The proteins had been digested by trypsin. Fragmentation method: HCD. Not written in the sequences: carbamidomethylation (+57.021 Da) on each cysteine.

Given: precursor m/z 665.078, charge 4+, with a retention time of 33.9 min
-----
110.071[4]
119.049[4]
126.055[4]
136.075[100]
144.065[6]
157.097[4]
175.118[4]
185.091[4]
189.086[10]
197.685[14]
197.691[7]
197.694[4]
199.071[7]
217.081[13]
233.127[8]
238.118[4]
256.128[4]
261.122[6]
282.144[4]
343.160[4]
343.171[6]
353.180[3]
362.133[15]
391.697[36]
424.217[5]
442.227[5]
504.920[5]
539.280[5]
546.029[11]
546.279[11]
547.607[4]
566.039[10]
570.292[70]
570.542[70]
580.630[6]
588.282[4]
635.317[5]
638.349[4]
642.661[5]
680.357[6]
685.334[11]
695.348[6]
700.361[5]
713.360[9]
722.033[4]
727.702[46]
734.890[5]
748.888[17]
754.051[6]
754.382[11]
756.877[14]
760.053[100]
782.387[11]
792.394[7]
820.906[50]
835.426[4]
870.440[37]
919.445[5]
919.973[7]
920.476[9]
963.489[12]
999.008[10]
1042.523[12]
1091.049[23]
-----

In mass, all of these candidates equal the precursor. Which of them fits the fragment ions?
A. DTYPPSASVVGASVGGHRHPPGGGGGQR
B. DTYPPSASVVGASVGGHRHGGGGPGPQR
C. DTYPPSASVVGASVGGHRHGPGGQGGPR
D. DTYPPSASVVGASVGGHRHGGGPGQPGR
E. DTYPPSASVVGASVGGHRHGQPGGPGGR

Option A: DTYPPSASVVGASVGGHRHPPGGGGGQR. b and y ions matched in the spectrum: 26 for A, 23 for B, 23 for C, 23 for D and 23 for E.

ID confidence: very strong
Annotation: 175.118 = y1 +R; 588.282 = y7; 685.334 = y8 +P; 343.171 = y8^2; 782.387 = y9 +P; 391.697 = y9^2; 919.445 = y10 +H; 635.317 = y13^2 +GHR; 713.360 = y15^2 +VG; 756.877 = y16^2 +S; 504.920 = y16^3; 792.394 = y17^2 +A; 820.906 = y18^2 +G; 547.607 = y18^3; 870.440 = y19^2 +V; 580.630 = y19^3; 919.973 = y20^2 +V; 963.489 = y21^2 +S; 642.661 = y21^3; 999.008 = y22^2 +A; 1042.523 = y23^2 +S; 695.348 = y23^3; 1091.049 = y24^2 +P; 727.702 = y24^3; 760.053 = y25^3 +P; 570.292 = y25^4; 217.081 = b2 +DT; 199.071 = b2-H2O; 362.133 = b3-H2O; 189.086 = a2; 157.097 = int. VG; 185.091 = int. PS; 233.127 = int. YP-CO; 238.118 = int. PSA-H2O; 256.128 = int. PSA; 261.122 = int. YP; 282.144 = int. PPS; 343.160 = int. PSAS; 353.180 = int. PPSA; 442.227 = int. PSASV; 539.280 = int. PPSASV; 110.071 = imm(H); 136.075 = imm(Y); 570.542 = y25^4 M+1; 920.476 = y20^2 M+1